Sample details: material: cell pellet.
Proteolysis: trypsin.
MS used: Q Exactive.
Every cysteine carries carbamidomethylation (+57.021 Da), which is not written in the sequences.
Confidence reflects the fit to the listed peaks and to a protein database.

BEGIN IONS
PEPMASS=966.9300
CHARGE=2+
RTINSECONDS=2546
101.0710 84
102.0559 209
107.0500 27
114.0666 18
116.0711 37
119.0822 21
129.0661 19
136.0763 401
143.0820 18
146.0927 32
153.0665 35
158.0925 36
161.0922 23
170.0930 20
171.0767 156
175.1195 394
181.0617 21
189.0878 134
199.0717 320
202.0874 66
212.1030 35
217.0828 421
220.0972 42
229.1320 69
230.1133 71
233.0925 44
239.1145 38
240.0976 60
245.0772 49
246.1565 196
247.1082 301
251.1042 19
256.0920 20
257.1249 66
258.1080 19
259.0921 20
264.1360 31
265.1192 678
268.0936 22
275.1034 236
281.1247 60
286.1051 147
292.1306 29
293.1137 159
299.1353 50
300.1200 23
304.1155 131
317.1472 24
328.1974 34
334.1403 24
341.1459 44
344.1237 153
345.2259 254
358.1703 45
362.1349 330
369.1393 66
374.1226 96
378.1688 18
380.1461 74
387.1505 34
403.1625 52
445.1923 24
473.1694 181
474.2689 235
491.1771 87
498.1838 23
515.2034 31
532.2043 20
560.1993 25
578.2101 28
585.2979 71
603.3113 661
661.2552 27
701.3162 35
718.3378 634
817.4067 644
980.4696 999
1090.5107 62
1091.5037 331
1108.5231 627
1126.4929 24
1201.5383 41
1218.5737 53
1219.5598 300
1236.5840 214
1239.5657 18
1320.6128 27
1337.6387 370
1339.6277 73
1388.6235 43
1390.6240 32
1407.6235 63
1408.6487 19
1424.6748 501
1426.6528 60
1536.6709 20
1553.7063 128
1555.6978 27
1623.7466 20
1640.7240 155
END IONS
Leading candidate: EYSESTQQYVDEEVAR (0.99)
Modified residues: none; Elemental formula: C81H121N21O34; Calculated monoisotopic mass: 1931.8385 Da; Intensity explained: 84%; Cleavages seen: 14 of 15; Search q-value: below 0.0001; Neutral mass: 1931.845 Da; Residues the ladder does not order: E1-Y2
Fragment annotation:
- 101.0710: imm(Q)
- 102.0559: a1
- 136.0763: imm(Y)
- 158.0925: y1-NH3
- 161.0922: internal ST-CO
- 171.0767: internal ST-H2O
- 175.1195: y1
- 189.0878: internal ST
- 199.0717: internal SE-H2O
- 212.1030: internal TQ-H2O
- 217.0828: internal SE
- 229.1320: y2-NH3
- 230.1133: internal TQ
- 233.0925: internal YS-H2O
- 245.0772: internal DE
- 246.1565: y2
- 251.1042: internal YS
- 257.1249: internal QQ
- 259.0921: internal EE
- 264.1360: internal QY-CO
- 265.1192: a2
- 275.1034: b2-H2O
- 286.1051: internal SES-H2O
- 292.1306: internal QY
- 293.1137: b2
- 299.1353: internal STQ-H2O
- 304.1155: internal SES
- 317.1472: internal STQ
- 328.1974: y3-NH3
- 345.2259: y3
- 358.1703: internal TQQ
- 362.1349: b3-H2O
- 374.1226: internal DEE
- 378.1688: internal YVD
- 380.1461: b3
- 474.2689: y4
- 491.1771: b4-H2O
- 578.2101: b5-H2O
- 585.2979: y5-H2O
- 603.3113: y5
- 701.3162: y6-NH3
- 718.3378: y6
- 817.4067: y7
- 980.4696: y8
- 1090.5107: y9-H2O
- 1091.5037: y9-NH3
- 1108.5231: y9
- 1218.5737: y10-H2O
- 1219.5598: y10-NH3
- 1236.5840: y10
- 1320.6128: y11-NH3
- 1337.6387: y11
- 1424.6748: y12
- 1536.6709: y13-NH3
- 1553.7063: y13